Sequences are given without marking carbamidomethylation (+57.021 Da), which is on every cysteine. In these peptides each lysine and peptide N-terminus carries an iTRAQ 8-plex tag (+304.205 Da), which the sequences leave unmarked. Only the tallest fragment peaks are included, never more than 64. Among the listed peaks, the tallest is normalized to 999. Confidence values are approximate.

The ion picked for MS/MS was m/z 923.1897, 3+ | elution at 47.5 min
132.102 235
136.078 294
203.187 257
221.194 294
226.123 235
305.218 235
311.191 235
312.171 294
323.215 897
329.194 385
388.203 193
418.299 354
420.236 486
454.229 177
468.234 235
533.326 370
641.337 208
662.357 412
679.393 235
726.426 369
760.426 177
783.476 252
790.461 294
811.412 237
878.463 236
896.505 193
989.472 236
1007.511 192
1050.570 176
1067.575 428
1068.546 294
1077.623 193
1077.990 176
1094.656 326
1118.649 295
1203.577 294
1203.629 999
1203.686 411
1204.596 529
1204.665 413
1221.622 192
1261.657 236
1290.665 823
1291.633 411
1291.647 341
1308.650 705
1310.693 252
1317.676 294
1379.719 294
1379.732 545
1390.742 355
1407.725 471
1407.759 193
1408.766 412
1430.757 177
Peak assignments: y3 +PGR 329.194; y8 878.463; y9 +E 1007.511; y11 +PV 1203.629; b1 +D 420.236; b2 +L 533.326; b3 +E 662.357; b4 +K 1094.656; b7++ +PFL 726.426; y3-NH3 312.171; b4-NH3 1077.623; imm. Y 136.078
Ranked matches:
  DLEKPFLLPVESVYSIPGR	0.99
Modified residues: only the fixed ones
Molecular formula: C115[13C]14H207N29[15N]2O35
Mass error: -11.1 ppm
Backbone bonds with an ion: 9 of 18
Source protein: Elongation factor Tu (TUFM, A0ABI7Z494)
Protein positions: 524-542
Taxon: Felis catus
Precursor neutral mass: 2766.547 Da

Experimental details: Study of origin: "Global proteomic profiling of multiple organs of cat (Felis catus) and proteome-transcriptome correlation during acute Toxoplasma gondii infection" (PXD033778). Origin (species): Felis catus. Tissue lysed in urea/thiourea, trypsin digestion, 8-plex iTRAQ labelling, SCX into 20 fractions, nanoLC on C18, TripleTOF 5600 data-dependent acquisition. Recorded for this sample: time: 7 days post-infection. Digestion enzyme: trypsin. The mass spectrometer was TripleTOF 5600.